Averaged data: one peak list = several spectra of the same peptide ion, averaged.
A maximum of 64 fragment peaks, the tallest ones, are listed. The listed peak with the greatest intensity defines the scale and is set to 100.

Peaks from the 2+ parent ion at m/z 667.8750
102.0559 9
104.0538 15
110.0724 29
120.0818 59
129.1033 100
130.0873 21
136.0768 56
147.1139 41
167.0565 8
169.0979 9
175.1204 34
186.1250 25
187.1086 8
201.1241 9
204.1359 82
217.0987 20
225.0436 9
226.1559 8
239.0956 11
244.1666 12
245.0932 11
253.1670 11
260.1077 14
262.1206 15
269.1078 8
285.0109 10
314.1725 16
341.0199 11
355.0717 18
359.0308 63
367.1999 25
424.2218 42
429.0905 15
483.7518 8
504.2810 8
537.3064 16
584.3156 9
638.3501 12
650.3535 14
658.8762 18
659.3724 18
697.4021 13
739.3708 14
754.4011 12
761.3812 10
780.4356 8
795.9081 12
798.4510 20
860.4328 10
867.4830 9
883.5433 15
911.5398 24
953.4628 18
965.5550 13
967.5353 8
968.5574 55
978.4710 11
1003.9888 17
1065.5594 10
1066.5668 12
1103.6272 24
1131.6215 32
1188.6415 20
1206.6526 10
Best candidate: LRGEQLTLGYGK (confidence 99%)
PTMs: none | Calculated monoisotopic mass: 1333.7354 Da | Share of listed intensity explained: 56% | Bonds covered: 8 of 11 | Source protein: Ferric enterobactin transport ATP-binding protein FepC (fepC, P23878) | Residues: 8-19 | Order not shown by the fragments: L1-R2, G3-Q5
Annotated peaks: 147.1139 (y1); 204.1359 (y2); 367.1999 (y3); 424.2218 (y4); 537.3064 (y5); 638.3501 (y6); 1065.5594 (y10); 584.3156 (b5); 697.4021 (b6); 798.4510 (b7); 911.5398 (b8); 968.5574 (b9); 1131.6215 (b10); 1188.6415 (b11); 129.1033 (y1-18); 130.0873 (y1-17); 186.1250 (y2-18); 187.1086 (y2-17); 253.1670 (b2-17); 780.4356 (b7-18); 883.5433 (a8); 1103.6272 (a10); 658.8762 (prec-18(2+)); 102.0559 (E immonium); 136.0768 (Y immonium); 659.3724 (prec-18(2+) isotope); 1066.5668 (y10 isotope)

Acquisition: Origin (species): Escherichia coli. Fragmented using HCD.